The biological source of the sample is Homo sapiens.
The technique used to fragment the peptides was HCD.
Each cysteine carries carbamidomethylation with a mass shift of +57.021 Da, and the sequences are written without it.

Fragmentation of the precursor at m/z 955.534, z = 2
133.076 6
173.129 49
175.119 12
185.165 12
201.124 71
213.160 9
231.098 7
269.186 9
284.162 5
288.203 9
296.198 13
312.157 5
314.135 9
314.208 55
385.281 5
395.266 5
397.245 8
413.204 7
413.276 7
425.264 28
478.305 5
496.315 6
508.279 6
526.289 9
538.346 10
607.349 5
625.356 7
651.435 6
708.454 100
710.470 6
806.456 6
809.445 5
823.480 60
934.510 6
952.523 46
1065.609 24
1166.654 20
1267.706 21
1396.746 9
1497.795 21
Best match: TVLVTETTLEN[Deamidated]GLIHLR, secure
Molecular formula: C84H144N22O28 | Calculated mass: 1909.0520 Da | Share of listed intensity explained: 88% | Cleavages seen: 15 of 16 | Taxon: Homo sapiens | Precursor neutral mass: 1909.053 Da
Annotated peaks: 708.454 is y6, 201.124 is b2, 823.480 is y7, 314.208 is b3, 173.129 is a2, 952.523 is y8, 425.264 is y3, 1065.609 is y9, 1497.795 is y13, 1267.706 is y11, 1166.654 is y10, 296.198 is b3-18, 185.165 is internal VL-28, 175.119 is y1, 538.346 is y4, 1396.746 is y12, 288.203 is y2, 213.160 is internal VL, 231.098 is internal TE, 625.356 is b6-18, 413.276 is b4, 806.456 is y7-17, 496.315 is b5-18, 651.435 is y5, 934.510 is y8-18, 385.281 is a4, 395.266 is b4-18